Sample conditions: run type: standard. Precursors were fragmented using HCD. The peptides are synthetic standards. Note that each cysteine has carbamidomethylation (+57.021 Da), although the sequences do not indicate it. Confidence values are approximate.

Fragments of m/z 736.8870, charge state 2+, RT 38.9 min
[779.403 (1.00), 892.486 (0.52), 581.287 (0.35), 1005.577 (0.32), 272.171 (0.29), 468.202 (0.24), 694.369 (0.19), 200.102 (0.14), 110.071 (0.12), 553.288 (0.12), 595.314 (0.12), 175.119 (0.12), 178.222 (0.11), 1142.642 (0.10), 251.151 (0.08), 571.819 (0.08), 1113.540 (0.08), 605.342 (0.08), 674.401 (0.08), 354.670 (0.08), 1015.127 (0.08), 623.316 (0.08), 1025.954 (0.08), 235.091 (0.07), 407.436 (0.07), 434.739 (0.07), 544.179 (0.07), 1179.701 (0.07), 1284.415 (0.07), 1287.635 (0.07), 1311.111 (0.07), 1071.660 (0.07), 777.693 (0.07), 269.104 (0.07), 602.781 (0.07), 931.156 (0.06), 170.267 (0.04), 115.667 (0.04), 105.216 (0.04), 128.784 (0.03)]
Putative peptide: AQMHLLPSPPEPR
Match probability: 99%
Close rivals: nothing close
Elemental formula: C65H105N19O18S | Theoretical neutral mass: 1471.7606 Da | Bonds covered: 8 of 12 | Precursor neutral mass: 1471.759 Da | Residues the ladder does not order: A1-Q2, P7-S8, P9-E11
Labelled peaks:
| m/z | ion |
|---|---|
| 110.07 | immonium H |
| 175.12 | y1 |
| 200.10 | b2 |
| 251.15 | internal-HL |
| 269.10 | internal-MH |
| 272.17 | y2 |
| 468.20 | b4 |
| 553.29 | a5 |
| 571.82 | y10^2 |
| 581.29 | b5 |
| 595.31 | y5 |
| 694.37 | b6 |
| 779.40 | y7 |
| 892.49 | y8 |
| 1005.58 | y9 |